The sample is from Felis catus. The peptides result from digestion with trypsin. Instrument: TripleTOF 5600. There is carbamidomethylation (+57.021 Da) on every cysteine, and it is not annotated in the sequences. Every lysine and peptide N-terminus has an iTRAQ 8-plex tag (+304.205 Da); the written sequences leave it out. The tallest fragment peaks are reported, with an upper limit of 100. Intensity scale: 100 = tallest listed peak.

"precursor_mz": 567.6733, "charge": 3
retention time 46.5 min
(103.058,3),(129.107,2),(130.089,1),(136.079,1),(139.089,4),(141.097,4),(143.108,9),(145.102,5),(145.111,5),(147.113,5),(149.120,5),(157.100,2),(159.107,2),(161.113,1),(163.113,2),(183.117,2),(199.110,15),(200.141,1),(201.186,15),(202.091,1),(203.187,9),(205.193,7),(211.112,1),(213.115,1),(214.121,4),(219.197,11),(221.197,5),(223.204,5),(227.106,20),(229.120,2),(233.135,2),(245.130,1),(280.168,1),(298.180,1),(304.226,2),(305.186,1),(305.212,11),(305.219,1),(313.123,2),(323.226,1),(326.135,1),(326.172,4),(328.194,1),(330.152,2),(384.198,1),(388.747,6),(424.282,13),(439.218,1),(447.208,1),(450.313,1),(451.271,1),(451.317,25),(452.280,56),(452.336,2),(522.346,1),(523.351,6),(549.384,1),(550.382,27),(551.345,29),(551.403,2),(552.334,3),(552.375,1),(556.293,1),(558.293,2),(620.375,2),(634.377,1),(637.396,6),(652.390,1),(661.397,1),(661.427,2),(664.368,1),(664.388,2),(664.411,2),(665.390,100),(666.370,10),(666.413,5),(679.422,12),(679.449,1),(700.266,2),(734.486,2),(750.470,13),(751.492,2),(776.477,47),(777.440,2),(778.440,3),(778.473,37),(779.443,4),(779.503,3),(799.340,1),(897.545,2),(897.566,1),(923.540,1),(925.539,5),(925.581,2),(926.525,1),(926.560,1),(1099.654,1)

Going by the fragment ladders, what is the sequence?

In neutral form, the 3+ precursor at m/z 567.6733 has a mass of 1699.998 Da.

The y series is read from the C-terminus and starts from water plus a proton (19.018):
y1 451.317: +432.299 = K(+304.21)
y2 550.382: +99.065 = V
y3 679.422: +129.040 = E
y4 776.477: +97.055 = P
y5 923.540: +147.063 = F
What remains between the final y ion and the whole peptide (MH+)? 777.47 = residues not identified by this step

Reading from the N-terminal end, the b series starts at a proton (1.007):
b1 452.280: +451.273 = F with the terminal +304.21
b2 551.345: +99.065 = V
b3 665.390: +114.045 = N
b4 778.473: +113.083 = L/I
b5 925.539: +147.066 = F

Peptide matched to the spectrum: FVNLFPEVK, computed mass 1700.012 Da. Note that the steps do not separate L from I.

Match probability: 99%
Peak labels: 305.212 = cleaved tag, 326.172 = int(PEV), 388.747 = y4^2, 424.282 = a1, 451.317 = y1, 452.280 = b1, 523.351 = a2, 550.382 = y2, 551.345 = b2, 637.396 = a3, 661.427 = y3-H2O, 665.390 = b3, 679.422 = y3, 776.477 = y4, 778.473 = b4, 897.545 = a5, 923.540 = y5, 925.539 = b5